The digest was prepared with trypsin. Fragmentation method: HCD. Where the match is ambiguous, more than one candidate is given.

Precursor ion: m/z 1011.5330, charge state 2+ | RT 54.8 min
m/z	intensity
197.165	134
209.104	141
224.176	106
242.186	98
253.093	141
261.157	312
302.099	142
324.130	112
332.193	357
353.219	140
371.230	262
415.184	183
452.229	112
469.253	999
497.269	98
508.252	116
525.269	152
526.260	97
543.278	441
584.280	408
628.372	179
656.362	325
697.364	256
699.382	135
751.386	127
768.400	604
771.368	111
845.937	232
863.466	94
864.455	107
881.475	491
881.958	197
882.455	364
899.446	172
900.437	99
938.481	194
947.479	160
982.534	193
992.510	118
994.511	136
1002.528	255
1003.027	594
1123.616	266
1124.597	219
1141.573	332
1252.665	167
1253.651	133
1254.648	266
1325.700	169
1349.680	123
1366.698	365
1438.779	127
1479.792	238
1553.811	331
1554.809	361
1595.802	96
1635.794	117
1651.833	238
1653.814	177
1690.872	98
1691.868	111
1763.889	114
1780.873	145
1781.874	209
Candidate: KLEGDINELEIALDHANK (0.99)
Chemical formula: C87H144N24O31
Calculated mass: 2021.0429 Da
Cleavages seen: 15 of 17
Neutral mass: 2021.051 Da
Residues the ladder does not order: G4-D5, L9-E10
Marked peaks: 209.104 is int. HA | 224.176 is b2-18 | 242.186 is b2 | 253.093 is int. DH | 261.157 is y2 | 302.099 is int. EGD | 324.130 is int. DHA | 332.193 is y3 | 353.219 is b3-18 | 371.230 is b3 | 415.184 is int. LEGD | 452.229 is y4-17 | 469.253 is y4 | 525.269 is b5-18 | 543.278 is b5 | 584.280 is y5 | 628.372 is a6 | 656.362 is b6 | 697.364 is y6 | 768.400 is y7 | 845.937 is b15^2 | 863.466 is y8-18 | 864.455 is y8-17 | 899.446 is b8 | 938.481 is b17^2 | 947.479 is y17^2 | 992.510 is y9-18 | 1002.528 is parent-18^2 | 1003.027 is parent-17^2 | 1123.616 is y10 | 1141.573 is b10 | 1252.665 is y11 | 1254.648 is b11 | 1325.700 is b12 | 1349.680 is y12-17 | 1366.698 is y12 | 1438.779 is b13 | 1479.792 is y13 | 1553.811 is b14 | 1554.809 is b14 iso1 | 1651.833 is y15 | 1690.872 is b15 | 1691.868 is b15 iso1 | 1780.873 is y16 | 1781.874 is y16 iso1